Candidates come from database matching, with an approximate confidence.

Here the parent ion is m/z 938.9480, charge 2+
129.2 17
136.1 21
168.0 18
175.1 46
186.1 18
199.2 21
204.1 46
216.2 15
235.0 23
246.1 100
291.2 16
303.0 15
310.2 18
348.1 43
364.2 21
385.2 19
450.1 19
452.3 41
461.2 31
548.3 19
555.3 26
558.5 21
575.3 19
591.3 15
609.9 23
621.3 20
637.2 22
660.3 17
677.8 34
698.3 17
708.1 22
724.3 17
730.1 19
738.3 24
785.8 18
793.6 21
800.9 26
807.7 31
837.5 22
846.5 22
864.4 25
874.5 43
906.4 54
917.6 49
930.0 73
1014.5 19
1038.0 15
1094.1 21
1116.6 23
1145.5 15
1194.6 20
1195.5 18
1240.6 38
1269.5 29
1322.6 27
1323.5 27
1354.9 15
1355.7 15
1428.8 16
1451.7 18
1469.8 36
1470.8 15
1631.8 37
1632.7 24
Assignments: y1 +R at 175.1; y2 +A at 246.1; y5 +MME at 637.2; y10 at 1194.6; y11 +Q at 1322.6; y12 +E at 1451.7; b5 at 555.3; b9 at 1014.5; b11 +PE at 1240.6; b14 +MME at 1631.8; b3-NH3 at 310.2; p-H2O++ at 930.0; y10 isotope at 1195.5; y11 isotope at 1323.5; b14 isotope at 1632.7
Best candidate: VARVEQTETPEMMEAR (fairly confident, 90%)
Modified residues: none | Chemical formula: C76H129N23O28S2 | Theoretical neutral mass: 1875.8819 Da | Precursor mass error: -0.2 ppm | Explained intensity: 31% | Protein match: DNA mismatch repair protein Msh6 (MSH6, P52701) | Taxon: Homo sapiens

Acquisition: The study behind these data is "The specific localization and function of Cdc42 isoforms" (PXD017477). Sample origin: Homo sapiens. Conditions of this sample: strain: HEK; material: cell lysate; extract: GFP-Trap immunoprecipitation, on-bead trypsin/LysC digest; time: 2 days after transfection. The digestion used trypsin. MS/MS on Orbitrap Fusion, fragmentation by HCD. Fragments were measured at unit resolution, so match them within 0.5 m/z.